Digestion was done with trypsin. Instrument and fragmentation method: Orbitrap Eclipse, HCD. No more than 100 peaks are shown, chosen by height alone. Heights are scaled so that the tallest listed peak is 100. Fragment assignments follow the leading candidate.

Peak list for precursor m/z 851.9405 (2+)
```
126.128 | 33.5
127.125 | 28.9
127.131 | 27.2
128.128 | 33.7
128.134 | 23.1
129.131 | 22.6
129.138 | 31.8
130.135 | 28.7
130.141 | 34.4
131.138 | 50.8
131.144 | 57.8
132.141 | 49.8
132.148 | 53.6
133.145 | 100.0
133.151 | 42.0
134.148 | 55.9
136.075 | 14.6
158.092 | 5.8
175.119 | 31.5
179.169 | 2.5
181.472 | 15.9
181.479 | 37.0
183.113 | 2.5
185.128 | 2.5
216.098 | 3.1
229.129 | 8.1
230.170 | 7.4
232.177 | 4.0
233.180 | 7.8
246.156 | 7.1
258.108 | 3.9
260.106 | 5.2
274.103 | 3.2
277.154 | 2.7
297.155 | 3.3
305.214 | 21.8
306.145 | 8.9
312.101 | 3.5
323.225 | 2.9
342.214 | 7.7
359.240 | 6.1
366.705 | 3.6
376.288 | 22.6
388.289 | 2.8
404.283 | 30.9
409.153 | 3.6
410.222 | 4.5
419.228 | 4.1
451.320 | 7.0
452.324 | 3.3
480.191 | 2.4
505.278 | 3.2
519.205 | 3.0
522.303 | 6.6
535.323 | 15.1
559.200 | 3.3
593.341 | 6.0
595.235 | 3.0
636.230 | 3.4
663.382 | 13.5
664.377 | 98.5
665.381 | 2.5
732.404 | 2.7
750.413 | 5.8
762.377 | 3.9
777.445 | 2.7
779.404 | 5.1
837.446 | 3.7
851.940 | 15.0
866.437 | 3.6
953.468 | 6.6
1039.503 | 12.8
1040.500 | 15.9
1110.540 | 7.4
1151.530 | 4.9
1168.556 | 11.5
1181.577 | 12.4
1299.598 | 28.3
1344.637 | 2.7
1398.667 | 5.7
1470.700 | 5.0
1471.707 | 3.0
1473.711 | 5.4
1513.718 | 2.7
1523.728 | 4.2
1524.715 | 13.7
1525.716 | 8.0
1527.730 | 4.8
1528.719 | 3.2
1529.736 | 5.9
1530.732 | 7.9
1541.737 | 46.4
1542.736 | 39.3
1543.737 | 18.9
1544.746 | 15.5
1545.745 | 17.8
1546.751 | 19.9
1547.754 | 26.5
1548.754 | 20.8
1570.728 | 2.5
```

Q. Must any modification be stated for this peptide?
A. Yes. On the peptide: a TMTpro tag on the N-terminus.

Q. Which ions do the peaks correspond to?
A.
- 175.119: y1
- 246.156: y2
- 359.240: y3
- 522.303: y4
- 593.341: y5
- 664.377: y6
- 779.404: y7
- 866.437: y8
- 953.468: y9
- 1040.500: y10
- 1168.556: y11
- 1299.598: y12
- 404.283: b1
- 535.323: b2
- 663.382: b3
- 750.413: b4
- 837.446: b5
- 1039.503: b7
- 1110.540: b8
- 1181.577: b9
- 1344.637: b10
- 158.092: y1-NH3
- 229.129: y2-NH3
- 342.214: y3-NH3
- 505.278: y4-NH3
- 762.377: y7-NH3
- 1151.530: y11-NH3
- 732.404: b4-H2O
- 376.288: a1
- 851.940: p(2+)
- 185.128: internal LA
- 216.098: internal QS
- 258.108: internal DAA
- 260.106: internal MQ
- 274.103: internal SDA
- 277.154: internal YL
- 306.145: internal AAY
- 419.228: internal AAYL
- 136.075: Y immonium
- 305.214: cleaved tag
- 126.128: reporter ion
- 127.125: reporter ion
- 127.131: reporter ion
- 128.128: reporter ion
- 128.134: reporter ion
- 129.131: reporter ion
- 129.138: reporter ion
- 130.135: reporter ion
- 130.141: reporter ion
- 131.138: reporter ion
- 131.144: reporter ion
- 132.141: reporter ion
- 132.148: reporter ion
- 133.145: reporter ion
- 133.151: reporter ion
- 134.148: reporter ion
- 665.381: y6 13C

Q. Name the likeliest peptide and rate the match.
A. (tmtpro)-VMQSSSDAAYLAR [confident]

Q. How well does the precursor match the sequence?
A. The calculated m/z comes out at 851.9413, for an error of -0.9 ppm.

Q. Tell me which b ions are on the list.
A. b1, b2, b3, b4, b5, b7, b8, b9 and b10.